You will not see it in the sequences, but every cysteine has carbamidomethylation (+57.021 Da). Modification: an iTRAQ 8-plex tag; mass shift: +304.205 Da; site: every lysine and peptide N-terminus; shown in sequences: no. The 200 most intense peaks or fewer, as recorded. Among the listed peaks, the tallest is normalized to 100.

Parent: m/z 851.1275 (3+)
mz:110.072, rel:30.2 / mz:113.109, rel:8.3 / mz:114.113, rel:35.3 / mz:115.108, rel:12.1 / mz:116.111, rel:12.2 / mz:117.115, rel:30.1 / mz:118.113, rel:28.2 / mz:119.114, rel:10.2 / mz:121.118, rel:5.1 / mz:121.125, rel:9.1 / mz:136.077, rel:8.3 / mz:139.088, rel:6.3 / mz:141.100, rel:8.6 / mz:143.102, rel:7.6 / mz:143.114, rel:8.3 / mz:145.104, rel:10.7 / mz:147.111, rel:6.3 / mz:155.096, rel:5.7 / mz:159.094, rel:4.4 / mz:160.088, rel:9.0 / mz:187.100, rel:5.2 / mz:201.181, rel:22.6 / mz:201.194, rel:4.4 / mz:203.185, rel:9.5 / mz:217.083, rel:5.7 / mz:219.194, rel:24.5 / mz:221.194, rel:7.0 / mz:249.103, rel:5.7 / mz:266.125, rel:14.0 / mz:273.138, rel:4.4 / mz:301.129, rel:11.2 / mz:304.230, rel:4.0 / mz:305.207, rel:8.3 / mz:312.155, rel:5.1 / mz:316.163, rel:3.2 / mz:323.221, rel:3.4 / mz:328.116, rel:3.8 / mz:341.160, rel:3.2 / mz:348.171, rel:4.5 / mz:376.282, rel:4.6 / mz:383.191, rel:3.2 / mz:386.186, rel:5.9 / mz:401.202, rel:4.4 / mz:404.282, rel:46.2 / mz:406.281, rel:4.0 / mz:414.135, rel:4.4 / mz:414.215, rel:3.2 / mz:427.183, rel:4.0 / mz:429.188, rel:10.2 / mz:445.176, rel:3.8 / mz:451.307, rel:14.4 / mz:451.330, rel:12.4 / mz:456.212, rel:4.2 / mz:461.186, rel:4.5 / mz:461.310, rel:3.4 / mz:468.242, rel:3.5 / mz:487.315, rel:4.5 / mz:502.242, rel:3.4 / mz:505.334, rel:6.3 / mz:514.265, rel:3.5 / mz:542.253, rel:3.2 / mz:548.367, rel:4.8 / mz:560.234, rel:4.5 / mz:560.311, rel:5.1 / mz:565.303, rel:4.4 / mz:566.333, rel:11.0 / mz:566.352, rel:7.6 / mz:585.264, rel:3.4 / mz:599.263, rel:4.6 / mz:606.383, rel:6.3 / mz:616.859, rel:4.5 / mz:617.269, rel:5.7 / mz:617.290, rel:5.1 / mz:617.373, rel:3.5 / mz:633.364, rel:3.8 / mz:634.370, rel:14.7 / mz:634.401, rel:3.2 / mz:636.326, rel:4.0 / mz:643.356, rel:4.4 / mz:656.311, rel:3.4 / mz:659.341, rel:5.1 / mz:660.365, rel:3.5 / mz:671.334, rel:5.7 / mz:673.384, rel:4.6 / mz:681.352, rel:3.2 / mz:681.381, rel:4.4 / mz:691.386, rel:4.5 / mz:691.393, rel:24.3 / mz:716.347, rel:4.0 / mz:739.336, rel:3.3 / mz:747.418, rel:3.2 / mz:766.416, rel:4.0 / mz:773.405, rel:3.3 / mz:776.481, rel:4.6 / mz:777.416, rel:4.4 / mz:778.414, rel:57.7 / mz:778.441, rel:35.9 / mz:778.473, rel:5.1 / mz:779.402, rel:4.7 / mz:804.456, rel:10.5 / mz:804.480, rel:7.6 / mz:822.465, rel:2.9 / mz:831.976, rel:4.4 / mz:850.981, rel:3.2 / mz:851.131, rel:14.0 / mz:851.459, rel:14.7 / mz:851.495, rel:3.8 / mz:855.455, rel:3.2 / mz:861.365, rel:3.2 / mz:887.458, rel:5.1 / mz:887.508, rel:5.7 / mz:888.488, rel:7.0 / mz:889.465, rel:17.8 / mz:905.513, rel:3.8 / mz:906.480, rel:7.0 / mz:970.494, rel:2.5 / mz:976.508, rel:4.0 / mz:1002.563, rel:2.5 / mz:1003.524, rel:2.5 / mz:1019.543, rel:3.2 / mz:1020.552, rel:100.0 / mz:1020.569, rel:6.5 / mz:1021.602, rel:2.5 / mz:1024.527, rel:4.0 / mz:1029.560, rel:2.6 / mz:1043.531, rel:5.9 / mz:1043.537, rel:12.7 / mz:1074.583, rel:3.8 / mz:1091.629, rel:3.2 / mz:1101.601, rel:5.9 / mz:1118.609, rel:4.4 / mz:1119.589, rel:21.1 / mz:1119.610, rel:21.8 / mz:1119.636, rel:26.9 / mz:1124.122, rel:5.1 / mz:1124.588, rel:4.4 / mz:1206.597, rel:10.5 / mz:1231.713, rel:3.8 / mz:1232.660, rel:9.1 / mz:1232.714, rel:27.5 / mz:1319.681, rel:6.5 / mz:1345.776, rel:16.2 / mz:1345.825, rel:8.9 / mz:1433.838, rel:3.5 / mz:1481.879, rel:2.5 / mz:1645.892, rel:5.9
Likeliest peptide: VTEGLTDVILYHQPDDK (prob. 99%)
Modified residues: only the fixed ones | Elemental formula: C100[13C]14H183N27[15N]2O36 | Calculated mass: 2550.3791 Da | Share of listed intensity explained: 54% | Protein: Heterogeneous nuclear ribonucleoprotein Q (Syncrip, Q7TMK9) | Taxon: Mus musculus | Measured neutral mass: 2550.361 Da
Peak identities: {"110.072": "immonium H", "113.109": "tag reporter", "114.113": "tag reporter", "115.108": "tag reporter", "116.111": "tag reporter", "117.115": "tag reporter", "118.113": "tag reporter", "119.114": "tag reporter", "121.118": "tag reporter", "136.077": "immonium Y", "217.083": "internal TD", "266.125": "internal HQ", "301.129": "internal YH", "376.282": "a1", "401.202": "internal TEGL", "404.282": "b1", "414.215": "internal LYH", "429.188": "internal YHQ", "487.315": "b2-H2O", "505.334": "b2", "566.352": "y2", "606.383": "a3", "634.370": "b3", "673.384": "b4-H2O", "681.381": "y3", "691.393": "b4", "766.416": "y10^2", "776.481": "a5", "778.414": "y4", "804.480": "b5", "851.131": "precursor^3", "851.459": "precursor^3 M+1", "887.508": "b6-H2O", "888.488": "y5-H2O", "889.465": "y5-NH3", "905.513": "b6", "906.480": "y5", "1020.552": "b7", "1043.537": "y6", "1101.601": "b8-H2O", "1119.610": "b8", "1206.597": "y7", "1232.714": "b9", "1319.681": "y8", "1345.776": "b10", "1645.892": "b12"}

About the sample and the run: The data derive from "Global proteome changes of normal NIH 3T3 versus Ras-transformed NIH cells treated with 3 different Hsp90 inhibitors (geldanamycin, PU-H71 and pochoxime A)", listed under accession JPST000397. The sample under study is from Mus musculus. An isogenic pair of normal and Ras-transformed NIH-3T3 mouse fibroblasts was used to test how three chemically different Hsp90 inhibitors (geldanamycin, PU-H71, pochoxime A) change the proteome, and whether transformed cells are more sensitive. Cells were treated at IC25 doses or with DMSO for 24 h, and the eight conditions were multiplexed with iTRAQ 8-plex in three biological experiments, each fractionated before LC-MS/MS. Sample conditions: material: cultured fibroblast cells; time: 24 h treatment; medium: DMEM with 10% fetal bovine serum; mixed in run: normal NIH-3T3 and Ras-transformed NIH-3T3 cells treated with vehicle (DMSO), geldanamycin, PU-H71 or pochoxime A. The proteins were cleaved with trypsin. Data acquired on TripleTOF 5600.